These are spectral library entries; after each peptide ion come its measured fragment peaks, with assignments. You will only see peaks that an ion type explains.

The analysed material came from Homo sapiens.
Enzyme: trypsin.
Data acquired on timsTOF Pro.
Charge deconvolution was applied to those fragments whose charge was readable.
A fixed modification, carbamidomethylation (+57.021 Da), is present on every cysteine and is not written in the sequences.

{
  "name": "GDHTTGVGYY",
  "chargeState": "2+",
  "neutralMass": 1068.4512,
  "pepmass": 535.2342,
  "mass": [292.103, 310.114, 345.143, 411.157, 512.210, 551.222, 569.226, 668.298, 707.314, 725.322, 860.392, 888.387],
  "height": [8, 15, 4, 5, 11, 11, 29, 38, 9, 100, 34, 24],
  "ann": ["b3-H2O", "b3", "y2", "b4", "b5", "b6-H2O", "b6", "b7", "b8-H2O", "b8", "a9", "b9"]
}
How sure: almost certain, 99%